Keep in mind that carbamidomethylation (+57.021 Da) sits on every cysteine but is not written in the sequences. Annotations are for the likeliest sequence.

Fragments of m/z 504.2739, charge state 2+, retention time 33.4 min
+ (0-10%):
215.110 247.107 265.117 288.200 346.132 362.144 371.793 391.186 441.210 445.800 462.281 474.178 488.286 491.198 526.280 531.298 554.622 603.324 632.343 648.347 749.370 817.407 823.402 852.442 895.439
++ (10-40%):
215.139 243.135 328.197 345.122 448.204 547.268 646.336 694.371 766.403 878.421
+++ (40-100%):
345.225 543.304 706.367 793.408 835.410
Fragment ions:
b2	215.14
y3	391.19
y4	448.20
y5	547.27
y6	646.34
y7	793.41
Leading candidate: TLFVVGDEK
Assignment confidence: firm, 99%
Calculated monoisotopic mass: 1006.5335 Da; Error: -0.3 ppm; Intensity explained: 17%; Bond coverage: 5 of 8; Protein: DNA 3'-5' helicase (addA, A0A0H3CCR6); Organism: Caulobacter vibrioides; Measured neutral mass: 1006.533 Da; Order not shown by the fragments: T1-L2, D7-K9

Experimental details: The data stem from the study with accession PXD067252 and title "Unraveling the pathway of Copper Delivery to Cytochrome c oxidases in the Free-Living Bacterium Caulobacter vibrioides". The sample comes from Caulobacter vibrioides NA1000. The sample: strain: NA1000; material: whole cells. The proteins had been digested by trypsin. Which instrument? timsTOF Pro.